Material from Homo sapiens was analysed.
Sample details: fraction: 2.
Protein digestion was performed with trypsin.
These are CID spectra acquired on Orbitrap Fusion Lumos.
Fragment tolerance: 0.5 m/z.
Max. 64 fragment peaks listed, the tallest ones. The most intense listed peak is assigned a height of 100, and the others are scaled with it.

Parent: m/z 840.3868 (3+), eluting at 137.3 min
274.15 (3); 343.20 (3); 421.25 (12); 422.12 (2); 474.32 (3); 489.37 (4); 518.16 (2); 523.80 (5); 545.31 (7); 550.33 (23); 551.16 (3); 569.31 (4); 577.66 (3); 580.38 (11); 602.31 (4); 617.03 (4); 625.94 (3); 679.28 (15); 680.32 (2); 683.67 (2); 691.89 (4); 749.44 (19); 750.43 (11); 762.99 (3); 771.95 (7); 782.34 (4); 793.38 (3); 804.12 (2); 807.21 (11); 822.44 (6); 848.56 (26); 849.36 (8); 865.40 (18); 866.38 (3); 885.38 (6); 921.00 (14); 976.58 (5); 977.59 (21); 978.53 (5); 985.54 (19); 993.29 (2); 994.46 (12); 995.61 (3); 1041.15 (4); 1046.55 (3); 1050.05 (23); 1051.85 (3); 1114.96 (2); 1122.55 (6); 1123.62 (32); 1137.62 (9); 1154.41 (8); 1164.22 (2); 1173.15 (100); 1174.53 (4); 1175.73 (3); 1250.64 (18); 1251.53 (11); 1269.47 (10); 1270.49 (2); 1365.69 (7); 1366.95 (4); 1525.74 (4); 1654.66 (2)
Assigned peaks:
274.15: y2 +VR
421.25: y3 +F
550.33: y4 +E
679.28: y5 +E
750.43: y6 +A
865.40: y7 +D
994.46: y8 +E
1154.41: y9 +C(+57.02)
577.66: y9^2
1269.47: y10 +D
691.89: y11^2 +L
771.95: y12^2 +C(+57.02)
343.20: b1 +(+229.16)-L
474.32: b2 +M
545.31: b3 +A
602.31: b4 +G
749.44: b5 +F
848.56: b6 +V
977.59: b7 +E
1137.62: b8 +C(+57.02)
1250.64: b9 +L
625.94: b9^2
1365.69: b10 +D
1525.74: b11 +C(+57.02)
885.38: b13^2 +ED
921.00: b14^2 +A
985.54: b15^2 +E
1050.05: b16^2 +E
1123.62: b17^2 +F
1173.15: b18^2 +V
617.03: b9-H2O^2
1041.15: b16-H2O^2
1164.22: b18-H2O^2
422.12: y3 13C
551.16: y4 13C
680.32: y5 13C
849.36: b6 13C
866.38: y7 13C
978.53: b7 13C
995.61: y8 13C
1251.53: b9 13C
1270.49: y10 13C
Putative peptide: (+229.16)-LMAGFVEC(+57.02)LDC(+57.02)EDAEEFVR (almost certain, 99%)
Chemical formula: C105[13C]4H168N25[15N]O36S3; Intensity explained: 84%; Cleavages seen: 18 of 18; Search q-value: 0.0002; Taxon: Homo sapiens; Precursor neutral mass: 2518.139 Da; Residues the ladder does not order: none